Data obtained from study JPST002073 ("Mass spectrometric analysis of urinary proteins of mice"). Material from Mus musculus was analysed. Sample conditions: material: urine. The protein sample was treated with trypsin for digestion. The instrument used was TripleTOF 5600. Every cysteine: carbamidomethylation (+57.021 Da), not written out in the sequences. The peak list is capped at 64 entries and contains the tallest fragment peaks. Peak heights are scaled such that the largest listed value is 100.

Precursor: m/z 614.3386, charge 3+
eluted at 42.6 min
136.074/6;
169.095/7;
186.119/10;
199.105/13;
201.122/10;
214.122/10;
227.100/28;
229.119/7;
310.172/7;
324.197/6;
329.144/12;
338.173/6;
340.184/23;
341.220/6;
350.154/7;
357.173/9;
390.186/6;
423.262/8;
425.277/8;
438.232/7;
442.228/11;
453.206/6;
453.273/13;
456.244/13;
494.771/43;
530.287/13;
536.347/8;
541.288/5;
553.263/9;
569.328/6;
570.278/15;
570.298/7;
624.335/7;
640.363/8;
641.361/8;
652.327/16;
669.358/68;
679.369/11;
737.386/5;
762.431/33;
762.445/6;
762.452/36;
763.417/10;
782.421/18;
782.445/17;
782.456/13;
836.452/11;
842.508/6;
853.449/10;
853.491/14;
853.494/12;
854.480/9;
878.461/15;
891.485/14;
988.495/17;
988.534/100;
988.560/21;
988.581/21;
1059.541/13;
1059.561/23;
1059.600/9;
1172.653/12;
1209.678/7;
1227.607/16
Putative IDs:
* NVDLQVLAPEPELLYK (almost certain, 99%)
Mods: none
Elemental formula: C85H137N19O26
Intensity explained: 53%
Backbone bonds with an ion: 12 of 15
Precursor neutral mass: 1839.994 Da
Order taken from the database: N1-V2, P11-E12, Y15-K16
Fragment annotation: imm. Y at 136.074, int(DL-28) at 201.122, b2 at 214.122, int(DL) at 229.119, y2 at 310.172, y5-18^2+ at 324.197, b3 at 329.144, int(LQV) at 341.220, y3 at 423.262, b4 at 442.228, int(PELL) at 453.273, int(VDLQ) at 456.244, y8^2+ at 494.771, y9^2+ at 530.287, y4 at 536.347, b5-17 at 553.263, b5 at 570.298, a6 at 641.361, b6-17 at 652.327, b6 at 669.358, int(PEPELL) at 679.369, y6 at 762.445, b7 at 782.445, b8-17 at 836.452, b8 at 853.491, y7 at 891.485, y8 at 988.534, y9 at 1059.561, y10 at 1172.653